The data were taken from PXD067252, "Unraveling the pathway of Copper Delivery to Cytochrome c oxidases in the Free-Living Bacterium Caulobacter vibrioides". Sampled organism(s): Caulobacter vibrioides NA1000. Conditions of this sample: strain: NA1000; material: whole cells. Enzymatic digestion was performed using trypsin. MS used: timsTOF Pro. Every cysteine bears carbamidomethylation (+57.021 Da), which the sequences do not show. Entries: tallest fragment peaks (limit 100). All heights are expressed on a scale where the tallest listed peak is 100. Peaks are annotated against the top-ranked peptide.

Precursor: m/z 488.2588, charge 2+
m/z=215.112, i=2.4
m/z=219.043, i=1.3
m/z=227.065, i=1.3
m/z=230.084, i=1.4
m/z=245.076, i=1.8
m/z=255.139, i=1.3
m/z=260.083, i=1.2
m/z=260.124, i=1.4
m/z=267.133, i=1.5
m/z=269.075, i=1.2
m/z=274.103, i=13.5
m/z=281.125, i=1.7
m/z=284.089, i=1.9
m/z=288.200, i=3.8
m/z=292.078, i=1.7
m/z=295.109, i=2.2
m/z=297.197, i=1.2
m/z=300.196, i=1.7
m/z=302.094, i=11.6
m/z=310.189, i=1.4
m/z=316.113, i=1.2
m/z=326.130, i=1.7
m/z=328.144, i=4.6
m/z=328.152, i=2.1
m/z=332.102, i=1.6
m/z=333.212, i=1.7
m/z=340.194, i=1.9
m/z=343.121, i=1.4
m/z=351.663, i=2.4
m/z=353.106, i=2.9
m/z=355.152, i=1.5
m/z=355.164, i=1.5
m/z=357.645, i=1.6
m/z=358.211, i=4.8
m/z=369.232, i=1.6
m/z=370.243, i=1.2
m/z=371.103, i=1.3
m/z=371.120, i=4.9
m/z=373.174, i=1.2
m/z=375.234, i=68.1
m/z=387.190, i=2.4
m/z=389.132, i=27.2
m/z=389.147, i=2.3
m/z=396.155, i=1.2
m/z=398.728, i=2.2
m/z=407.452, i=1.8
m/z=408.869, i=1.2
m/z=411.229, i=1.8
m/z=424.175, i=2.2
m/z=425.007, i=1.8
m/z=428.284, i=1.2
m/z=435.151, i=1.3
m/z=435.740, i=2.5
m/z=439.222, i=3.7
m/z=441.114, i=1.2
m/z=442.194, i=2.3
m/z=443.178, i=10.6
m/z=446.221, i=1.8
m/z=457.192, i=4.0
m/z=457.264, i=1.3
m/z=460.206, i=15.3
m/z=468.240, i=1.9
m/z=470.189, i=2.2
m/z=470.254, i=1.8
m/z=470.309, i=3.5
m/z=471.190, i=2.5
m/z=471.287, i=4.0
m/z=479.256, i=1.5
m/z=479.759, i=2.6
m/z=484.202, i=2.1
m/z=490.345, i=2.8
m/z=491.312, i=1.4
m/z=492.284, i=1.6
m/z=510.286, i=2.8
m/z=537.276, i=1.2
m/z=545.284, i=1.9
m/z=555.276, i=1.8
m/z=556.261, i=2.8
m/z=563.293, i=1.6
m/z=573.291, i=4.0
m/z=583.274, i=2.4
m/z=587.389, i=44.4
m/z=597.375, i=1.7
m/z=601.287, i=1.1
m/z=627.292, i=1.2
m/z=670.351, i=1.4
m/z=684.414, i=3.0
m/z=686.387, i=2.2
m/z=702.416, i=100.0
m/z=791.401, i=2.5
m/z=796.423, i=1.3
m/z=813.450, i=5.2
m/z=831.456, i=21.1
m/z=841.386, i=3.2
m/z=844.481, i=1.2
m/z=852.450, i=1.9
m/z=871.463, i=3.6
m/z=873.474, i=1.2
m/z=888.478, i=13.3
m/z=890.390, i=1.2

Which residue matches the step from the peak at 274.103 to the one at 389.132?
The interval measures 115.029 and matches aspartate (D), residue mass 115.027.

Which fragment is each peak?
{"227.065": "int ED-H2O", "245.076": "int ED", "274.103": "b3", "288.200": "y2", "358.211": "y3-NH3", "371.120": "b4-H2O", "375.234": "y3", "389.132": "b4", "435.740": "y8-H2O 2+", "470.189": "b5-H2O", "470.309": "y4-H2O", "471.287": "y4-NH3", "479.256": "p-H2O 2+", "573.291": "a6", "583.274": "b6-H2O", "587.389": "y5", "601.287": "b6", "702.416": "y6", "813.450": "y7-H2O", "831.456": "y7", "871.463": "y8-NH3", "888.478": "y8"}

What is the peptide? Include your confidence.
1. SGEDVISLR, confident

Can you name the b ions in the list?
b3, b4 and b6.

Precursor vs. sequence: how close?
The calculated value is m/z 488.2589, and the resulting error is -0.2 ppm.